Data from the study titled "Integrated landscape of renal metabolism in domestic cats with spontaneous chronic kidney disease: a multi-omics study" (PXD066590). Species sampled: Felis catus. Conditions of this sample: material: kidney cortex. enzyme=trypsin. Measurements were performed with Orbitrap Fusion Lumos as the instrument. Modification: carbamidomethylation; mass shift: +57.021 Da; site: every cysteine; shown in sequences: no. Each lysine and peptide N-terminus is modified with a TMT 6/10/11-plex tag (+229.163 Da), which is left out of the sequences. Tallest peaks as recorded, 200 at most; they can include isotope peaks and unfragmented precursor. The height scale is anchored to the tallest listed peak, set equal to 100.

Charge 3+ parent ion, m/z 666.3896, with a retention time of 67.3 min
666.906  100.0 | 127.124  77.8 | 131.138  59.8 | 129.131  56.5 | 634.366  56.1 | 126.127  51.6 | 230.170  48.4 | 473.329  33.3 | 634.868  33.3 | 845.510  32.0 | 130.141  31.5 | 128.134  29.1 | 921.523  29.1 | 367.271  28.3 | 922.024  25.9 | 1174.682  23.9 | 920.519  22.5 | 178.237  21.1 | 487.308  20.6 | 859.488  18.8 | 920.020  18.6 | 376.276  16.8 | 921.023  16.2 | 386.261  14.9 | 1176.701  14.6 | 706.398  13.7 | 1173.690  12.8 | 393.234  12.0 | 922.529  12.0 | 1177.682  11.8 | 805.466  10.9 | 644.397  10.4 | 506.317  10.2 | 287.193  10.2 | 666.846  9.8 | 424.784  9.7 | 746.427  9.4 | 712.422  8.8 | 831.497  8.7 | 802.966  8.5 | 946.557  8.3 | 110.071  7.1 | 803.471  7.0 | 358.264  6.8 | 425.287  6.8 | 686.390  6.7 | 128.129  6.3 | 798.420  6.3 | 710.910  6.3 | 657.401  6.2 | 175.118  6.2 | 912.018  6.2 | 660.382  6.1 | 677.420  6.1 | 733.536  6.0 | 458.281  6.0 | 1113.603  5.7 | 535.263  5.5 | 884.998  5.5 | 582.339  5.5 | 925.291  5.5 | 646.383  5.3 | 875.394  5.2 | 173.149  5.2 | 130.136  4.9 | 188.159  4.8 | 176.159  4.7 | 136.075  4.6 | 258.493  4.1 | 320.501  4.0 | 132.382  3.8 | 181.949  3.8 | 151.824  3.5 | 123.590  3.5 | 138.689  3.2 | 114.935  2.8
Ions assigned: 127.12 [reporter ion], 131.14 [reporter ion], 129.13 [reporter ion], 126.13 [reporter ion], 230.17 [intact tag], 130.14 [reporter ion], 128.13 [reporter ion], 367.27 [y2++], 1174.68 [y7-H2O], 376.28 [y1], 706.40 [b4], 393.23 [b1], 805.47 [b5], 506.32 [b2], 424.78 [y3++], 746.43 [y10++], 802.97 [y11++], 946.56 [y4-NH3], 803.47 [y11++ iso1], 358.26 [y1-H2O], 425.29 [y3++ iso1], 128.13 [reporter ion], 710.91 [y9++], 660.38 [precursor-H2O+++], 733.54 [y2], 646.38 [y8++], 130.14 [reporter ion], 136.08 [imm. Y]
Shortlist:
* YLAEVATGDDKK, probability 0.99
PTMs: only the fixed ones
Elemental formula: C81[13C]12H152N17[15N]3O27
Calculated monoisotopic mass: 1996.1449 Da
Precursor error: +1.0 ppm
Matched intensity: 46%
Cleavages seen: 8 of 11
Protein match: 14-3-3 domain-containing protein (SFN, A0ABI8A695)
Protein positions: 130-141
Protein's organism: Felis catus
Precursor neutral mass: 1996.147 Da